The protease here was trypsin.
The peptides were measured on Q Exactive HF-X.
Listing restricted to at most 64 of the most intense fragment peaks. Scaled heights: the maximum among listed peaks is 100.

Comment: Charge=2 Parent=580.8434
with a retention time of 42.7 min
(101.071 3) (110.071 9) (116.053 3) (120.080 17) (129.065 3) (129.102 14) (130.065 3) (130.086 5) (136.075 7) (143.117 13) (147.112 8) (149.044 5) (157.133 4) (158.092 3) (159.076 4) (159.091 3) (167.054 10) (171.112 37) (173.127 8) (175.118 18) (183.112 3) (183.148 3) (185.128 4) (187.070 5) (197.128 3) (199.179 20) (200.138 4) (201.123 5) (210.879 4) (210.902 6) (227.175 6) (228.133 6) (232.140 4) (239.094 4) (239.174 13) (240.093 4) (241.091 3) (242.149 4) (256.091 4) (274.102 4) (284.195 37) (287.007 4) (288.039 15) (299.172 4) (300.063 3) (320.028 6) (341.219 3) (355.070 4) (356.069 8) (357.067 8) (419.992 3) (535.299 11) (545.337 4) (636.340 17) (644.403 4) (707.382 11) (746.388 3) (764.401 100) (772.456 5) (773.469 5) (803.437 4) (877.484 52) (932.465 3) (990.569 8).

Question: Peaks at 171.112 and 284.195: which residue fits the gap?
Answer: They sit 113.083 apart, and that matches leucine or isoleucine (L/I) (residue mass 113.084).

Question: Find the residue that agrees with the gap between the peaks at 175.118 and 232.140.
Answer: Difference 57.022, in line with glycine (G) (residue mass 57.021).

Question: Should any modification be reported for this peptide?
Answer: No modifications to list.

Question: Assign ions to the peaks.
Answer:
y8 764.401
y9 877.484
b3 284.195
b2 171.112
internal II-CO 199.179
y1 175.118
y6 636.340
imm(F) 120.080
a2 143.117
y5 535.299
y7 707.382
y10 990.569
internal II 227.175
internal AI-CO 157.133
internal IGA 242.149
internal AI 185.128
y2 232.140
internal TG 159.076
y1-NH3 158.092
internal GA-CO 101.071
y8-H2O 746.388
internal GA 129.065

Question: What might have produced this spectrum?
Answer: VAIIGATGFVGR, 0.99